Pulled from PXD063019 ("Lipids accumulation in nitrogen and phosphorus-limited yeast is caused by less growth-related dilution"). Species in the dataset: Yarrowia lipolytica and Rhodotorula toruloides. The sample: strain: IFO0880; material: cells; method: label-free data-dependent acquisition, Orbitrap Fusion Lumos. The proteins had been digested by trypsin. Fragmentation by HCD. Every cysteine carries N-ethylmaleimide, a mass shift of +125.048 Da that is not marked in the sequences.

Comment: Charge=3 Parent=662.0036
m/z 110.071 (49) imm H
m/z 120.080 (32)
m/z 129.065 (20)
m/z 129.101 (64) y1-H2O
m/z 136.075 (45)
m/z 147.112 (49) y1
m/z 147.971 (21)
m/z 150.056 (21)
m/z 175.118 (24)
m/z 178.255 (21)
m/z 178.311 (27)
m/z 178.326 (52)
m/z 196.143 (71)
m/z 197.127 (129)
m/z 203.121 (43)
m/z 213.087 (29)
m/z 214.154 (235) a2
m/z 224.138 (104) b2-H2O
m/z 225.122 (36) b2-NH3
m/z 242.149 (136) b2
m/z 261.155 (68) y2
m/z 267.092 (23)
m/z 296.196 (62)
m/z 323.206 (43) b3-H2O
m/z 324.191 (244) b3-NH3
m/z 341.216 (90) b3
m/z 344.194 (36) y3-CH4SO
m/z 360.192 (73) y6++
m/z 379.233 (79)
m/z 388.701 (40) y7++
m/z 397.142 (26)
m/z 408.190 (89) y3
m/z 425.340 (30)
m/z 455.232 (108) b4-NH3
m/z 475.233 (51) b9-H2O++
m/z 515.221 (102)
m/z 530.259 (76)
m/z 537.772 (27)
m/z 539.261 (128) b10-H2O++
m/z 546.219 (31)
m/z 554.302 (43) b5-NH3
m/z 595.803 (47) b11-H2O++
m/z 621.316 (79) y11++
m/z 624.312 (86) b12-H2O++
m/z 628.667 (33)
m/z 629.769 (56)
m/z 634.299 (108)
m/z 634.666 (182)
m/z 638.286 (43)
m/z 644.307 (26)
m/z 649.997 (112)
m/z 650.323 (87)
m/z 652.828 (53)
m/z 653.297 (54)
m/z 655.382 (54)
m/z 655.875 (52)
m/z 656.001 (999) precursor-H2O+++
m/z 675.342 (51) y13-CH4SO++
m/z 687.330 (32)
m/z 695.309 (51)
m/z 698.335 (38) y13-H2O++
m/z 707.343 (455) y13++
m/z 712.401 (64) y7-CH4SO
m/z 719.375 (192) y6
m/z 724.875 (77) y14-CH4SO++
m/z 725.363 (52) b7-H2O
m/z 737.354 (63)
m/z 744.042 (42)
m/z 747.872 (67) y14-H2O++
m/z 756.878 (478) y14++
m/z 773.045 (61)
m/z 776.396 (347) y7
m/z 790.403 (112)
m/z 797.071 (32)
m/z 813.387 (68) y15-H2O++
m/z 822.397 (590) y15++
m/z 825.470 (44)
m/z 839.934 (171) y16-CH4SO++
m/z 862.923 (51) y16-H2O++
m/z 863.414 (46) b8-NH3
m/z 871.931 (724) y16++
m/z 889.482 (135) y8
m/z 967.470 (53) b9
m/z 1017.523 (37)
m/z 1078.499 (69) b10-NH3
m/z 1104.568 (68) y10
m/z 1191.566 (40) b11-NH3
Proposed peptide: QLVMVGDHSQLGPTIM[+15.9949]NK
Est. probability: 99%
Could also be: nothing close
Calculated mass: 1982.9918 Da
Matched intensity: 74%
Cleavages seen: 13 of 17